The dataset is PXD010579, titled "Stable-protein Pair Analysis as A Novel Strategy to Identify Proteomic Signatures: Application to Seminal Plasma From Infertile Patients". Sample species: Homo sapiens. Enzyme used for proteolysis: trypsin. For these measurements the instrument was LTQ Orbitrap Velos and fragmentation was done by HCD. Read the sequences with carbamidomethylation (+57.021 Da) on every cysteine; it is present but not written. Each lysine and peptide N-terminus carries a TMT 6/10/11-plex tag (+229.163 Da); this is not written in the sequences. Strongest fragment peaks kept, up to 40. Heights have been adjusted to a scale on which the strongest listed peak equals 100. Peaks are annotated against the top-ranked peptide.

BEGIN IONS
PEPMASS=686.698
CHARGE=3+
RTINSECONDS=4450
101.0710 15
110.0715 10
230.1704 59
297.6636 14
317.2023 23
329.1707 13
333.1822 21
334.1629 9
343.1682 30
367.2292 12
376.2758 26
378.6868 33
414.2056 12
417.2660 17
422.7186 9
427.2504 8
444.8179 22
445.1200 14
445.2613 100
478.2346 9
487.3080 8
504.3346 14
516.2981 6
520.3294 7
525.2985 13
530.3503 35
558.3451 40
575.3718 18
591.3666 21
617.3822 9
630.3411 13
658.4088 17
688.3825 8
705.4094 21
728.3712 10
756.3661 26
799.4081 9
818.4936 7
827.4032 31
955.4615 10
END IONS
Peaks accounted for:
m/z 376.2758: y1 +K
m/z 504.3346: y2 +Q
m/z 591.3666: y3 +S
m/z 705.4094: y4 +N
m/z 818.4936: y5 +L
m/z 367.2292: b1 +H
m/z 525.2985: b3 +GT
m/z 343.1682: b4²⁺ +C
m/z 756.3661: b5 +A
m/z 378.6868: b5²⁺
m/z 827.4032: b6 +A
m/z 414.2056: b6²⁺
m/z 955.4615: b7 +Q
m/z 478.2346: b7²⁺
m/z 487.3080: y2-NH3
m/z 688.3825: y4-NH3
m/z 334.1629: b4-H2O²⁺
m/z 728.3712: a5
m/z 799.4081: a6
m/z 101.0710: Imm-Q
m/z 110.0715: Imm-H
m/z 230.1704: cleaved tag
Proposed sequence: HGTCAAQVDALNSQK
Conf.: 0.99
Other possibilities: none
PTMs: only the fixed ones; Chemical formula: C80[13C]8H146N24[15N]2O28S; Bond coverage: 11 of 14; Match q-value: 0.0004; Taxon: Homo sapiens; Stretches of unproven order: G2-T3, V8-A10